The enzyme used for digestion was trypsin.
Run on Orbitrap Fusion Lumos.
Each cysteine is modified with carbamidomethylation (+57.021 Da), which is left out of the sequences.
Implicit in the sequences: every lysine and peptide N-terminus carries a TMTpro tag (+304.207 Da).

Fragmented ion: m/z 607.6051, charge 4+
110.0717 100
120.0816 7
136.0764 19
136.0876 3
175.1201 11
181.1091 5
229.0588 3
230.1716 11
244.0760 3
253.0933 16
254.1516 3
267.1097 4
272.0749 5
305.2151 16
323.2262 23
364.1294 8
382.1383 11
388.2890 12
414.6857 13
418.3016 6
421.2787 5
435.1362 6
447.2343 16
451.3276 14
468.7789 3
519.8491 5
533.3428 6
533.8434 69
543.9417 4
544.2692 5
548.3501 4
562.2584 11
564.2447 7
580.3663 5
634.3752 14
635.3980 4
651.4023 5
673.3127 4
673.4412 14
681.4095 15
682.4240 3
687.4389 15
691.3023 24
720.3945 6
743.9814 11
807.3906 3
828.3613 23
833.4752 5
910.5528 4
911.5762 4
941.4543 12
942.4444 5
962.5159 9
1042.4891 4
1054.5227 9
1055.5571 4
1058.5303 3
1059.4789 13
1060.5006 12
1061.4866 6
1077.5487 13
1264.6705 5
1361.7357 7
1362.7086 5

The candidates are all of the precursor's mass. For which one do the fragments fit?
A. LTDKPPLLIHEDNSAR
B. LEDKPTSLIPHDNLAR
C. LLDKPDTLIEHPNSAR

Candidate A.

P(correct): 0.99
Fragment assignments: 175.1201 -> y1 +R, 447.2343 -> y4 +NSA, 562.2584 -> y5 +D, 691.3023 -> y6 +E, 828.3613 -> y7 +H, 414.6857 -> y7++, 941.4543 -> y8 +I, 1054.5227 -> y9 +L, 1264.6705 -> y11 +PL, 1361.7357 -> y12 +P, 418.3016 -> b1 +L, 634.3752 -> b3 +TD, 533.8434 -> b4++ +K, 687.4389 -> b7++ +PPL, 743.9814 -> b8++ +L, 267.1097 -> internal HE, 364.1294 -> internal HED-H2O, 382.1383 -> internal HED, 110.0717 -> H immonium, 305.2151 -> tag ion